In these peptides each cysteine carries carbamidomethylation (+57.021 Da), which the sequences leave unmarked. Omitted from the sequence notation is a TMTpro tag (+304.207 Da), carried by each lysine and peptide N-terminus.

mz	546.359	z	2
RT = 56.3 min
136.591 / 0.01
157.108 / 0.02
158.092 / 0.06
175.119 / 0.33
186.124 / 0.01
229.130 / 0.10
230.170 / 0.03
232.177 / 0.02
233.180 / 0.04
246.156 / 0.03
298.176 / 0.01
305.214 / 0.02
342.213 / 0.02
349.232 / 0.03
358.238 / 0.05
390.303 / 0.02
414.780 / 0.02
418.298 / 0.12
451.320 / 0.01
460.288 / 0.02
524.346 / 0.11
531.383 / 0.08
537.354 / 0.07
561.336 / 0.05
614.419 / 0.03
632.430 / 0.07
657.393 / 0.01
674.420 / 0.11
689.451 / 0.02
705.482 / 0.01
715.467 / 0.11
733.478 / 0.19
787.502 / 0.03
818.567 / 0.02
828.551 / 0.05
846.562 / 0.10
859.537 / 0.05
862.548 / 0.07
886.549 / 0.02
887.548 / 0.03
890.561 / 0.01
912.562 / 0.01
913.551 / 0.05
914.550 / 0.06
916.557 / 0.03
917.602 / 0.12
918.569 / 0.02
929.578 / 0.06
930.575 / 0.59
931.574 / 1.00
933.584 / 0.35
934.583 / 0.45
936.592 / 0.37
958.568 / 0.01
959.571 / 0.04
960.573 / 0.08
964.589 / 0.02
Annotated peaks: 175.119 is y1 +R; 246.156 is y2 +A; 460.288 is y4 +TI; 561.336 is y5 +T; 674.420 is y6 +L; 418.298 is b1 +L; 531.383 is b2 +L; 632.430 is b3 +T; 733.478 is b4 +T; 846.562 is b5 +I; 917.602 is b6 +A; 157.108 is y1-H2O; 158.092 is y1-NH3; 229.130 is y2-NH3; 342.213 is y3-NH3; 657.393 is y6-NH3; 614.419 is b3-H2O; 715.467 is b4-H2O; 828.551 is b5-H2O; 390.303 is a1; 705.482 is a4; 818.567 is a5; 537.354 is parent-H2O++; 305.214 is tag ion
Candidate sequences:
* LLTTIAR: almost certain, 99%
Elemental formula: C43[13C]7H91N11[15N]2O13 | Theoretical neutral mass: 1090.7035 Da | Intensity explained: 32% | Neutral mass: 1090.703 Da | Specificity: one end was not made by the enzyme | Order taken from the database: none

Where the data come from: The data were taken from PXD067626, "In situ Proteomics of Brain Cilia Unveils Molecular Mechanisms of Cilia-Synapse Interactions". The sample comes from Mus musculus. Protease: trypsin. Fragmentation | HCD.